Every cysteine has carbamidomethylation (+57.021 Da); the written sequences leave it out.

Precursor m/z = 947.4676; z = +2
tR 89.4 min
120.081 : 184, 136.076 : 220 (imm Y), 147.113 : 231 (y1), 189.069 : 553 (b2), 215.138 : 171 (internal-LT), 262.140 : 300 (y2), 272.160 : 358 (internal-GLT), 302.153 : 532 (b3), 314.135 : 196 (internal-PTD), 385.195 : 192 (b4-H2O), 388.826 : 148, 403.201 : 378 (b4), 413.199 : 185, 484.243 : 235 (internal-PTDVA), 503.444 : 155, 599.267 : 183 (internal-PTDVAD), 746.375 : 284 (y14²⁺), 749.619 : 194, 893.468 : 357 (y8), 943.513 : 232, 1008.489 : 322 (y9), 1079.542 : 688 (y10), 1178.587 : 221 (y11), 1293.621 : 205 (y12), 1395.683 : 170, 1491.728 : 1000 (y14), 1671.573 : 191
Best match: MGLTPTDVADGYQLAVDK (confidence 99%)
Modifications: none
Elemental formula: C82H132N20O29S
Calculated monoisotopic mass: 1892.9190 Da
Matched intensity: 82%
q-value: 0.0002
Residues whose order the peaks leave open: M1-G2, P5-T6, G11-V16

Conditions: Peptides were generated by digestion with trypsin. Mass spectrometer used: Q Exactive HF.